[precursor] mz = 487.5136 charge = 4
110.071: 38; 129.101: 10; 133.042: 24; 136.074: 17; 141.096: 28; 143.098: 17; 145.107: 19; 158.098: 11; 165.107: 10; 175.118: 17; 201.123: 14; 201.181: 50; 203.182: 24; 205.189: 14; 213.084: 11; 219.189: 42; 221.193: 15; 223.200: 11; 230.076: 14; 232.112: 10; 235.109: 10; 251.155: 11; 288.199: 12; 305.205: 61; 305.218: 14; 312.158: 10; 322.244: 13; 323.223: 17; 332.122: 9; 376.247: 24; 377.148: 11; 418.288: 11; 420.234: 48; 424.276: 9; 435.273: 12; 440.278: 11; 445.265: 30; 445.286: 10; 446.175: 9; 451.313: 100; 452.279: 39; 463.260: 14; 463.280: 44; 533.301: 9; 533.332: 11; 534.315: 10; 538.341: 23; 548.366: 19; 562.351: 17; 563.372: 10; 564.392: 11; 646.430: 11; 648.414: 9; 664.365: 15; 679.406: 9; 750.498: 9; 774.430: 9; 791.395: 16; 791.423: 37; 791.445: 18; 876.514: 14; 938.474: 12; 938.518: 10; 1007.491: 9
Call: [+304.2054]-ASVNDFC[+57.0215]VADLK[+304.2054]
Est. probability: 99%
Modifications: an iTRAQ 8-plex tag on the N-terminus, carbamidomethylation on C7 and an iTRAQ 8-plex tag on K12
Chemical formula: C71[13C]14H139N21[15N]2O26S
Theoretical neutral mass: 1946.0393 Da
Mass error: -7.2 ppm
Share of listed intensity explained: 25%
Peptide ends: one end was not made by the enzyme
Residues the ladder does not order: N4-D5, C7-D10
Fragment ions: {"imm C(cam)": 133.042, "b_1": 376.247, "b_2-H2O": 445.265, "y_1": 451.313, "b_2": 463.280, "b_3": 562.351, "y_2": 564.392, "b_5": 791.423, "b_6": 938.474}

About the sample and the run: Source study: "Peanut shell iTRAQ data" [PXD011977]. Source organism: Arachis hypogaea. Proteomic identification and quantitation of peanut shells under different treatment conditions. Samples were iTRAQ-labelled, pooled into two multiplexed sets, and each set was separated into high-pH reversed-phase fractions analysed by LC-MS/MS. Digestion: trypsin. Recorded on TripleTOF 5600.